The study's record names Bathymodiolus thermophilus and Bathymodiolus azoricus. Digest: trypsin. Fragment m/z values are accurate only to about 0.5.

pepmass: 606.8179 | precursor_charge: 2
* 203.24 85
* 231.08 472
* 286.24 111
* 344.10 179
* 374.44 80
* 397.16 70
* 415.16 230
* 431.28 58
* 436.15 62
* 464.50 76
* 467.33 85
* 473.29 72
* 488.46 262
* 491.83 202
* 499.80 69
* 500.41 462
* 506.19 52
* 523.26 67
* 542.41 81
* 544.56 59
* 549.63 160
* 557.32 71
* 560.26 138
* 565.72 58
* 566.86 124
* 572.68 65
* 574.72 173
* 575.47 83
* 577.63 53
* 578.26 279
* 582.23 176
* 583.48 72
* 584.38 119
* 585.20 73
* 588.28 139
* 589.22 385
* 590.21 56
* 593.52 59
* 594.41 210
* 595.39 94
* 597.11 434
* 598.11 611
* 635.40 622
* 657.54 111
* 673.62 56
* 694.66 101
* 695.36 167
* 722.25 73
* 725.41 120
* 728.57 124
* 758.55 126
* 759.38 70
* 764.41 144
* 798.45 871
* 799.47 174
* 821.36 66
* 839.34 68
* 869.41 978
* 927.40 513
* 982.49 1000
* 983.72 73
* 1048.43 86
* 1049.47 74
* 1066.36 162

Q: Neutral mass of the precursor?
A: First m/z − 1.00728, then × 2: 1211.621 Da.

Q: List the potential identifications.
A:
1. TEIAYFNNIK (almost certain)

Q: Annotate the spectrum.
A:
231.08: b2
344.10: b3
397.16: b4-H2O
415.16: b4
491.83: y8++
560.26: b5-H2O
578.26: b5
598.11: precursor-H2O++
635.40: y5
725.41: b6
798.45: y6
799.47: y6 isotope
821.36: b7-H2O
839.34: b7
869.41: y7
982.49: y8
1048.43: b9-H2O
1066.36: b9

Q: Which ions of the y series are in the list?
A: y5, y6, y7 and y8.

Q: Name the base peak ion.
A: The peak at m/z 982.49 is the ion y8, which here means the last 8 residues (IAYFNNIK), charge 1+.